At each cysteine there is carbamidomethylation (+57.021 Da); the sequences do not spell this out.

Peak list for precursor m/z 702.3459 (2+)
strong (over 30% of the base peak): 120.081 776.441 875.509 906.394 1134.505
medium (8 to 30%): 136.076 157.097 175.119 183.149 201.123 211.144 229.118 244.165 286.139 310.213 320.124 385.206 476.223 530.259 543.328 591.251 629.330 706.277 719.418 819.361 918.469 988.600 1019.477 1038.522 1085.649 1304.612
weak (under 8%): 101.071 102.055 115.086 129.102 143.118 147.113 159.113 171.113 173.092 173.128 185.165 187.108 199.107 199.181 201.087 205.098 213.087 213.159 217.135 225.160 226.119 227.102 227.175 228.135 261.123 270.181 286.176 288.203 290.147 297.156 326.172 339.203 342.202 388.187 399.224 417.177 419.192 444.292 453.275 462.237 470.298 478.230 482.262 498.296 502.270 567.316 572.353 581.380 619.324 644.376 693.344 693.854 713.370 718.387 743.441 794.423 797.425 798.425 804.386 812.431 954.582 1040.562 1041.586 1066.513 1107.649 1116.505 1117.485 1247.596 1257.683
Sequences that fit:
* VGIDLSLDDWDR, 99%
PTMs: none; Elemental formula: C61H94N16O22; Calculated monoisotopic mass: 1402.6729 Da; Error: +3.1 ppm; Share of listed intensity explained: 34%; Bond coverage: 11 of 11; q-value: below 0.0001; Measured neutral mass: 1402.677 Da
Fragment annotation: 129.102 (a2), 157.097 (b2), 175.119 (y1), 270.181 (b3), 286.139 (GID internal), 290.147 (y2), 342.202 (IDL internal), 385.206 (b4), 399.224 (GIDL internal), 470.298 (a5), 476.223 (y3), 498.296 (b5), 567.316 (b6-H2O), 591.251 (y4), 693.344 (prec-H2O^2), 706.277 (y5), 819.361 (y6), 906.394 (y7), 1019.477 (y8), 1116.505 (y9-H2O), 1117.485 (y9-NH3), 1134.505 (y9), 1247.596 (y10), 1304.612 (y11)
Likely interfering peptide: FGDPLVGFQGVLR, 2+, precursor 702.88. Ions: 205.098 (b2), 288.203 (y2), 320.124 (b3), 417.177 (b4), 444.292 (y4), 530.259 (b5), 572.353 (y5), 629.330 (b6), 719.418 (y6), 776.441 (y7), 875.509 (y8), 1085.649 (y10)

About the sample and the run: The protease here was trypsin. Fragmentation: HCD; instrument: Orbitrap Exploris 480.